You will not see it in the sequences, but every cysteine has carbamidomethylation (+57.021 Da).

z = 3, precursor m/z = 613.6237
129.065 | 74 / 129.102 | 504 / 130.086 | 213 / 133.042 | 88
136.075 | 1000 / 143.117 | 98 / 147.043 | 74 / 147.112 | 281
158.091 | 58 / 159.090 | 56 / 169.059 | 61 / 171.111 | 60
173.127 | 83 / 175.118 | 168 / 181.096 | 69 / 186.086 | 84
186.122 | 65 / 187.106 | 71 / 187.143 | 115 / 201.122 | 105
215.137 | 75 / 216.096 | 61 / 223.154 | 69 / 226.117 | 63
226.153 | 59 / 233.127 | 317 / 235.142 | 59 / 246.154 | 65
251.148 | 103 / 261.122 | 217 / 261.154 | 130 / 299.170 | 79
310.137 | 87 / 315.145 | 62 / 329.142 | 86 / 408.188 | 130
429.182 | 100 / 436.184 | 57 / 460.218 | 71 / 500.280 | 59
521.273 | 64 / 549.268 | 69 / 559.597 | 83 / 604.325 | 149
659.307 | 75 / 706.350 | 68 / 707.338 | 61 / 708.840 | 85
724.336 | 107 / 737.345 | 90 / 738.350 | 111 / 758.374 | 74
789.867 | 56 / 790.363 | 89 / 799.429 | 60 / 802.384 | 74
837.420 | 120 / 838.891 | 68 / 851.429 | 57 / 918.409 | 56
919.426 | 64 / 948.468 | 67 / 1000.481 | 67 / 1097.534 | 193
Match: YPYVCHAELNAIM[Oxidation]NK - firm
Mods: oxidation on M13 | Calculated mass: 1837.8491 Da | Error: +0.1 ppm | Explained intensity: 43% | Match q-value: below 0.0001 | Measured neutral mass: 1837.849 Da | Order taken from the database: Y1-P2, Y3-A7, E8-L9, N10-A11
Ion assignments:
129.065 | 74 <?> / 129.102 | 504 <y1-H2O> / 130.086 | 213 <y1-NH3> / 133.042 | 88 <imm(C(cam))>
136.075 | 1000 <imm(Y)> / 143.117 | 98 <?> / 147.043 | 74 <?> / 147.112 | 281 <y1>
158.091 | 58 <?> / 159.090 | 56 <?> / 169.059 | 61 <?> / 171.111 | 60 <?>
173.127 | 83 <?> / 175.118 | 168 <?> / 181.096 | 69 <?> / 186.086 | 84 <?>
186.122 | 65 <?> / 187.106 | 71 <?> / 187.143 | 115 <?> / 201.122 | 105 <?>
215.137 | 75 <?> / 216.096 | 61 <?> / 223.154 | 69 <?> / 226.117 | 63 <?>
226.153 | 59 <?> / 233.127 | 317 <a2> / 235.142 | 59 <?> / 246.154 | 65 <?>
251.148 | 103 <?> / 261.122 | 217 <b2> / 261.154 | 130 <y2> / 299.170 | 79 <LNA internal>
310.137 | 87 <?> / 315.145 | 62 <?> / 329.142 | 86 <?> / 408.188 | 130 <y3>
429.182 | 100 <?> / 436.184 | 57 <?> / 460.218 | 71 <?> / 500.280 | 59 <?>
521.273 | 64 <y4> / 549.268 | 69 <?> / 559.597 | 83 <?> / 604.325 | 149 <?>
659.307 | 75 <?> / 706.350 | 68 <y6> / 707.338 | 61 <?> / 708.840 | 85 <?>
724.336 | 107 <?> / 737.345 | 90 <?> / 738.350 | 111 <?> / 758.374 | 74 <?>
789.867 | 56 <?> / 790.363 | 89 <?> / 799.429 | 60 <?> / 802.384 | 74 <?>
837.420 | 120 <?> / 838.891 | 68 <?> / 851.429 | 57 <?> / 918.409 | 56 <?>
919.426 | 64 <?> / 948.468 | 67 <y8> / 1000.481 | 67 <?> / 1097.534 | 193 <?>

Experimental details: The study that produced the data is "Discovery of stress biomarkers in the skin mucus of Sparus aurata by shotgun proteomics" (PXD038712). The sample under study is from Sparus aurata. The sample: material: skin mucus; treatment: repeated net-handling. The proteins had been digested by trypsin. Instrument for these spectra: Q Exactive.